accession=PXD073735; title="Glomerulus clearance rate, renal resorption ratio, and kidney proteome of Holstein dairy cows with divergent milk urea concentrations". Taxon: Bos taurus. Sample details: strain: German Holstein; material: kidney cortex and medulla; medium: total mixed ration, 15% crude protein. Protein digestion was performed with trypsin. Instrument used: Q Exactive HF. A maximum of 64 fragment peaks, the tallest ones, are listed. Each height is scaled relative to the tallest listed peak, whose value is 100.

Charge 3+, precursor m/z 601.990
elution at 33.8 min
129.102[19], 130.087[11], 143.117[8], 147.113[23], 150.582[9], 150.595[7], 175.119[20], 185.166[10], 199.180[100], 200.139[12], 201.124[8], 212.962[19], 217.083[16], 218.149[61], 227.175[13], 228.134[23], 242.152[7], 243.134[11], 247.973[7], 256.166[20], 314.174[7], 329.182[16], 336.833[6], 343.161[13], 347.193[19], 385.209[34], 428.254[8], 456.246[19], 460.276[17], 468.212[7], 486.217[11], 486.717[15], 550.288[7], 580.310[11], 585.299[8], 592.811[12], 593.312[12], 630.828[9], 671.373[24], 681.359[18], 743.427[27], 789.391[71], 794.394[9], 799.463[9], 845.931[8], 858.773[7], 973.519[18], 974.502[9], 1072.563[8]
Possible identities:
#1 LISETTSVC[+71.0371]KPEQVAK (firm, 99%)
Chemical formula: C77H134N20O27S
Backbone bonds with an ion: 11 of 15
Organism: Bos taurus
Precursor neutral mass: 1802.948 Da
Order taken from the database: S3-E4, P11-V14
Marked peaks: 129.102 = y1-H2O; 130.087 = y1-NH3; 147.113 = y1; 199.180 = a2; 200.139 = y2-H2O; 201.124 = y2-NH3; 217.083 = int. SE; 218.149 = y2; 227.175 = b2; 228.134 = int. QV; 428.254 = y4-NH3; 580.310 = y10++; 630.828 = y11++; 671.373 = y6; 681.359 = y12++; 789.391 = y14++; 799.463 = y7; 845.931 = y15++; 973.519 = y8; 1072.563 = y9